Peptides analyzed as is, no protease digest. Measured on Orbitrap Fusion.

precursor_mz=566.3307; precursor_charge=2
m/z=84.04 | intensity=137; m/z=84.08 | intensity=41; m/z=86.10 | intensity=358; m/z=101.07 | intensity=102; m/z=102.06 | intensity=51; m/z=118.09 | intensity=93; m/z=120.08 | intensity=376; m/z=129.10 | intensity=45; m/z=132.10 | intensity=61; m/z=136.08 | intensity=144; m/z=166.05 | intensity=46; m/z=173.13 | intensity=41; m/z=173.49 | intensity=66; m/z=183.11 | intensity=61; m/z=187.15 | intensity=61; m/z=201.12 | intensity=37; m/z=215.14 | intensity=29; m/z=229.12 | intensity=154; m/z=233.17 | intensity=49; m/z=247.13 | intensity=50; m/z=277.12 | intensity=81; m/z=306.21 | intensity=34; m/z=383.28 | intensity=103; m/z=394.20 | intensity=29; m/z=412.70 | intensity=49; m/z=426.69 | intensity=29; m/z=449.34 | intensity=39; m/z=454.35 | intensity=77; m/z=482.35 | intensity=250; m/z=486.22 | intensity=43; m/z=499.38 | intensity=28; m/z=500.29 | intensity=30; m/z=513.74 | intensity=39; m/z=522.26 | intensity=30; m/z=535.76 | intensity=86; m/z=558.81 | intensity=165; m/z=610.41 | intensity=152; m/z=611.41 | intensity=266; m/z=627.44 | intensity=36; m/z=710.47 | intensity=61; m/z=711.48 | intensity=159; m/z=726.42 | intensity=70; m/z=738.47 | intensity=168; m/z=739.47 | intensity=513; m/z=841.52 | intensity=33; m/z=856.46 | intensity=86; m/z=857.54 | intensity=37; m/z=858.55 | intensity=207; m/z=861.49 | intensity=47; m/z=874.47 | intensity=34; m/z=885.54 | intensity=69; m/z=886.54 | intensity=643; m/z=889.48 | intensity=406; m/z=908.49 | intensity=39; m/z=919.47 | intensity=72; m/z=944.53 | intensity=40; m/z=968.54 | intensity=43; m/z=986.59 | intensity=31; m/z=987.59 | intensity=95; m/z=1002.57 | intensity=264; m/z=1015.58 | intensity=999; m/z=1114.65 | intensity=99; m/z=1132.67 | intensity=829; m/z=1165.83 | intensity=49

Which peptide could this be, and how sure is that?
1. RILVQQFEV	firm

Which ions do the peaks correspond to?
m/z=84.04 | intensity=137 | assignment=E-H2O immonium; m/z=84.08 | intensity=41 | assignment=?; m/z=86.10 | intensity=358 | assignment=L/I immonium; m/z=101.07 | intensity=102 | assignment=Q immonium; m/z=102.06 | intensity=51 | assignment=E immonium; m/z=118.09 | intensity=93 | assignment=y1+; m/z=120.08 | intensity=376 | assignment=F immonium; m/z=129.10 | intensity=45 | assignment=?; m/z=132.10 | intensity=61 | assignment=?; m/z=136.08 | intensity=144 | assignment=?; m/z=166.05 | intensity=46 | assignment=?; m/z=173.13 | intensity=41 | assignment=?; m/z=173.49 | intensity=66 | assignment=?; m/z=183.11 | intensity=61 | assignment=?; m/z=187.15 | intensity=61 | assignment=?; m/z=201.12 | intensity=37 | assignment=?; m/z=215.14 | intensity=29 | assignment=?; m/z=229.12 | intensity=154 | assignment=y2-H2O+; m/z=233.17 | intensity=49 | assignment=b4-NH3++; m/z=247.13 | intensity=50 | assignment=y2+; m/z=277.12 | intensity=81 | assignment=?; m/z=306.21 | intensity=34 | assignment=?; m/z=383.28 | intensity=103 | assignment=b3+; m/z=394.20 | intensity=29 | assignment=y3+; m/z=412.70 | intensity=49 | assignment=?; m/z=426.69 | intensity=29 | assignment=?; m/z=449.34 | intensity=39 | assignment=?; m/z=454.35 | intensity=77 | assignment=a4+; m/z=482.35 | intensity=250 | assignment=b4+; m/z=486.22 | intensity=43 | assignment=?; m/z=499.38 | intensity=28 | assignment=?; m/z=500.29 | intensity=30 | assignment=?; m/z=513.74 | intensity=39 | assignment=?; m/z=522.26 | intensity=30 | assignment=y4+; m/z=535.76 | intensity=86 | assignment=?; m/z=558.81 | intensity=165 | assignment=?; m/z=610.41 | intensity=152 | assignment=b5+; m/z=611.41 | intensity=266 | assignment=?; m/z=627.44 | intensity=36 | assignment=?; m/z=710.47 | intensity=61 | assignment=a6+; m/z=711.48 | intensity=159 | assignment=?; m/z=726.42 | intensity=70 | assignment=?; m/z=738.47 | intensity=168 | assignment=b6+; m/z=739.47 | intensity=513 | assignment=?; m/z=841.52 | intensity=33 | assignment=?; m/z=856.46 | intensity=86 | assignment=?; m/z=857.54 | intensity=37 | assignment=a7+; m/z=858.55 | intensity=207 | assignment=?; m/z=861.49 | intensity=47 | assignment=?; m/z=874.47 | intensity=34 | assignment=?; m/z=885.54 | intensity=69 | assignment=b7+; m/z=886.54 | intensity=643 | assignment=?; m/z=889.48 | intensity=406 | assignment=?; m/z=908.49 | intensity=39 | assignment=?; m/z=919.47 | intensity=72 | assignment=?; m/z=944.53 | intensity=40 | assignment=?; m/z=968.54 | intensity=43 | assignment=?; m/z=986.59 | intensity=31 | assignment=?; m/z=987.59 | intensity=95 | assignment=?; m/z=1002.57 | intensity=264 | assignment=?; m/z=1015.58 | intensity=999 | assignment=?; m/z=1114.65 | intensity=99 | assignment=?; m/z=1132.67 | intensity=829 | assignment=?; m/z=1165.83 | intensity=49 | assignment=?

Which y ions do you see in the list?
y1, y2, y3 and y4.

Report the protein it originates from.
Nucleoporin p58/p45 (NUP58, Q9BVL2), residues 347 to 355.

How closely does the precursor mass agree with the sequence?
The expected m/z is 566.3297, making the error +1.8 ppm.

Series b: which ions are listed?
b3, b4, b5, b6 and b7.